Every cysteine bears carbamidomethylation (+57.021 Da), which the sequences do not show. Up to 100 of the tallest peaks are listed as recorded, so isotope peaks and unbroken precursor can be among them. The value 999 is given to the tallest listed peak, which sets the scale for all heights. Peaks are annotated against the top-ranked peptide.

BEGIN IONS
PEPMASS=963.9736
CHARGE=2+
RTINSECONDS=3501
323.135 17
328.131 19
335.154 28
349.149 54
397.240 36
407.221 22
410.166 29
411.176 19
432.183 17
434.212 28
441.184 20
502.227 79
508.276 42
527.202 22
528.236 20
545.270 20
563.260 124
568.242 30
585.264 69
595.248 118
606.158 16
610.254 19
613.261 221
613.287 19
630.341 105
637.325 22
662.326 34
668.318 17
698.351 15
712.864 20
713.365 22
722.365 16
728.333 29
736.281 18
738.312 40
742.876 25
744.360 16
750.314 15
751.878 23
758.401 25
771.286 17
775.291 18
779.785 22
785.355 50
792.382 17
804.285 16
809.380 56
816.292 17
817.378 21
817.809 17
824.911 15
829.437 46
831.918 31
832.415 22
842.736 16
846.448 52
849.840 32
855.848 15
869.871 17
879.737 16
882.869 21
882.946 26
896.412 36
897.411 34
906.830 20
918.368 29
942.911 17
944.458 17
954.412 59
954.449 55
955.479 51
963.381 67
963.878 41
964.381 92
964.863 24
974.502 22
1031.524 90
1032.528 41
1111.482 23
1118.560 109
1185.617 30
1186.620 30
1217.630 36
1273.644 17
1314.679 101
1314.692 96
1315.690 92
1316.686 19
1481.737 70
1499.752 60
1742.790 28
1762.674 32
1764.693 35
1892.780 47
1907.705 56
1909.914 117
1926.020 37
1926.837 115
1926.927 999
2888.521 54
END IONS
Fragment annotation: 335.154 y2, 349.149 int. YGQ, 410.166 b3-H2O, 434.212 y3, 563.260 y4, 585.264 a5, 595.248 b5-H2O, 613.261 b5, 662.326 y5, 712.864 y13-H2O++, 713.365 y13-NH3++, 809.380 b7, 831.918 y15++, 832.415 y15++ iso1, 846.448 y7, 896.412 b8, 897.411 b8 iso1, 974.502 y8, 1031.524 y9, 1032.528 y9 iso1, 1118.560 y10, 1217.630 y11, 1314.679 y12, 1315.690 y12 iso1, 1316.686 y12 iso2, 1481.737 y14-H2O, 1499.752 y14, 1926.927 p
Suggested sequence: YTYGQPVSGQALVEVCR
ID confidence: 99%
Mods: only the fixed ones
Formula: C84H131N23O27S
Theoretical neutral mass: 1925.9305 Da
Precursor mass error: +1.1 ppm
Explained intensity: 53%
Bonds covered: 12 of 16
Source protein: Alpha-2-macroglobulin-like protein 1 (A0A8C2I1S8)
Measured neutral mass: 1925.933 Da

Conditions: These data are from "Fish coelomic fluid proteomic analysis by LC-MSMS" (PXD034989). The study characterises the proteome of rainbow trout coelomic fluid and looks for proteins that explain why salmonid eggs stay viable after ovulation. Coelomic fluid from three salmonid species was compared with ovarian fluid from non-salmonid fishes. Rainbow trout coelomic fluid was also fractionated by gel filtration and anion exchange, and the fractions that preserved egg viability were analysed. Proteolysis: trypsin. Run on timsTOF Pro.